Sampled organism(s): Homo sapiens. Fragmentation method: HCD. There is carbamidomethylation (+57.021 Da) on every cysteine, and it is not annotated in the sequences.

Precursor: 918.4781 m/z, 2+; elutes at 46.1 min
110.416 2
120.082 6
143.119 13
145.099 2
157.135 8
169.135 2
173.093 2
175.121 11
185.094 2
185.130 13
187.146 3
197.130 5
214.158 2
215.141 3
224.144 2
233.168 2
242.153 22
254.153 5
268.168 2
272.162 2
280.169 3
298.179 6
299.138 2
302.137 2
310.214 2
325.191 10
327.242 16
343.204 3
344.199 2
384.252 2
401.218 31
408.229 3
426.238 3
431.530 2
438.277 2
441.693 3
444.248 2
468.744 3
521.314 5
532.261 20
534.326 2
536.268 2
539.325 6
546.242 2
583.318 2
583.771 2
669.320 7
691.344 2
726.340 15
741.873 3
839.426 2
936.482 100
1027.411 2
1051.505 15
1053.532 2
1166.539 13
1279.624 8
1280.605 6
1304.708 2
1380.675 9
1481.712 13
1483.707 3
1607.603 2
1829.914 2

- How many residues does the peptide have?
  17 residues.

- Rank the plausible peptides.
  LAGITTLDDPLGHMPER (near certain, 99%)

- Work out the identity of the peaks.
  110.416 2 ?
120.082 6 ?
143.119 13 ?
145.099 2 ?
157.135 8 a2
169.135 2 ?
173.093 2 ?
175.121 11 y1
185.094 2 ?
185.130 13 b2
187.146 3 IT-CO internal
197.130 5 IT-H2O internal
214.158 2 a3
215.141 3 IT internal
224.144 2 b3-H2O
233.168 2 ?
242.153 22 b3
254.153 5 GIT-H2O internal
268.168 2 PLG internal
272.162 2 GIT internal
280.169 3 ?
298.179 6 ?
299.138 2 ?
302.137 2 ?
310.214 2 ?
325.191 10 ?
327.242 16 ?
343.204 3 AGIT internal
344.199 2 ?
384.252 2 ?
401.218 31 y3
408.229 3 ?
426.238 3 ?
431.530 2 ?
438.277 2 b5-H2O
441.693 3 ?
444.248 2 ?
468.744 3 y8^2+
521.314 5 ?
532.261 20 y4
534.326 2 ?
536.268 2 PLGHM internal
539.325 6 b6-H2O
546.242 2 ?
583.318 2 ?
583.771 2 y10^2+
669.320 7 y5
691.344 2 ?
726.340 15 y6
741.873 3 ?
839.426 2 y7
936.482 100 y8
1027.411 2 ?
1051.505 15 y9
1053.532 2 ?
1166.539 13 y10
1279.624 8 y11
1280.605 6 ?
1304.708 2 b13
1380.675 9 y12
1481.712 13 y13
1483.707 3 ?
1607.603 2 ?
1829.914 2 ?

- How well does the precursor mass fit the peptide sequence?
  With a calculated m/z of 918.4696, the error comes to +9.2 ppm.